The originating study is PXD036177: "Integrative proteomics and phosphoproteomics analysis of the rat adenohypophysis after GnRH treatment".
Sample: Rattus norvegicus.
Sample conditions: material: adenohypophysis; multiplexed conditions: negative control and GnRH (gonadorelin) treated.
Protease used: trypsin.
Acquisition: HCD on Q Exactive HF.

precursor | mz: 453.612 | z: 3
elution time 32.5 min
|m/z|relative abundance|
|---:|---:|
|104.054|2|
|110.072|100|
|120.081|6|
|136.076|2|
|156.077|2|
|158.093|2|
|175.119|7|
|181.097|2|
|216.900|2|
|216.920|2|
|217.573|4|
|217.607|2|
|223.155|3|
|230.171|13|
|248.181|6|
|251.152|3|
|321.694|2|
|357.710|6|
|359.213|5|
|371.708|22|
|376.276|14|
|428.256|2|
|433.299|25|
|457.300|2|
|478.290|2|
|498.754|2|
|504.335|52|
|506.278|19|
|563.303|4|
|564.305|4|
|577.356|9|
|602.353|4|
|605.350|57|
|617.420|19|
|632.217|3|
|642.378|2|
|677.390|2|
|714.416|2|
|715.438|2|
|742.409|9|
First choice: [TMT6plex]-EFVHLAGK[TMT6plex] - 99%
Mods: a TMT 6/10/11-plex tag on the N-terminus and a TMT 6/10/11-plex tag on K8; Formula: C58[13C]8H105N13[15N]2O15; Theoretical neutral mass: 1357.8124 Da; Backbone bonds with an ion: 7 of 7; Protein match: Glucocorticoid modulatory element-binding protein 2 (Gmeb2, O88873); Protein positions: 128-135; Protein's organism: Rattus norvegicus
Annotated peaks: immonium H at 110.072, immonium F at 120.081, internal HL-CO at 223.155, cleaved tag at 230.171, internal HL at 251.152, b(1) at 359.213, b(4)++ at 371.708, y(1) at 376.276, y(2) at 433.299, a(2) at 478.290, y(3) at 504.335, b(2) at 506.278, a(3) at 577.356, b(3) at 605.350, y(4) at 617.420, a(4) at 714.416, b(4) at 742.409